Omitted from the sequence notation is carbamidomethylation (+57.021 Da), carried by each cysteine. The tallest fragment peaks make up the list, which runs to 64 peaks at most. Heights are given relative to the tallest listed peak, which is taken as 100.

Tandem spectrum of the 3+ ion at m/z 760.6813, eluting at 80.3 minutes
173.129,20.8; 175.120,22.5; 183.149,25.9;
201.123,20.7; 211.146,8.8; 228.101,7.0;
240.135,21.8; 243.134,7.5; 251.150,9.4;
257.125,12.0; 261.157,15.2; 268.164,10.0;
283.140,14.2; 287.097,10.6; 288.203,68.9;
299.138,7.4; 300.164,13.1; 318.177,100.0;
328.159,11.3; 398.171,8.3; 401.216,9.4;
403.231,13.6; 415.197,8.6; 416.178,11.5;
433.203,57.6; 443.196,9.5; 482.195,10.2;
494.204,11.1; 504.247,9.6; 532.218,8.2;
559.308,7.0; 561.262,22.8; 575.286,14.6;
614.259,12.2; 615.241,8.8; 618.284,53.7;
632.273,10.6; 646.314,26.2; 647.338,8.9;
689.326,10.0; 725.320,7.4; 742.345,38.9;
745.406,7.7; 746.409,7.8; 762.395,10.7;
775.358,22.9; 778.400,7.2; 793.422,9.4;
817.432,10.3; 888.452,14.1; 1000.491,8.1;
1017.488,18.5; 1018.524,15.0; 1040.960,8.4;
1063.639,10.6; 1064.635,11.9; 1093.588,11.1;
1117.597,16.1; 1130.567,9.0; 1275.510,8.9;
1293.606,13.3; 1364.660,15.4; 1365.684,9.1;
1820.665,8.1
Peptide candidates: {"VTGMM[Oxidation]DQHAYLEIEAGDDIR": "uncertain", "VTGM[Oxidation]MDQHAYLEIEAGDDIR": "outside chance"}
The doubt is over which residue is modified.
Protein's organism: Cupriavidus metallidurans
Ions assigned under the best match:
  175.12 y1
  288.20 y2
  403.23 y3
  575.29 y5
  646.31 y6
  775.36 y7
  888.45 y8
  1017.49 y9
  1130.57 y10
  1364.66 y12
  201.12 b2
  494.20 b9^2
  632.27 b11^2
  240.14 b3-H2O
  173.13 a2

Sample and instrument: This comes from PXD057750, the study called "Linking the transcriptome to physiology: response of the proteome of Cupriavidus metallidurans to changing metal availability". Sample origin: Cupriavidus metallidurans CH34. Sample details: medium: Tris-buffered mineral salt medium with sodium gluconate. Enzymatic digestion was performed using trypsin. The measurements used Orbitrap Exploris 480 as the mass spectrometer and HCD for fragmentation.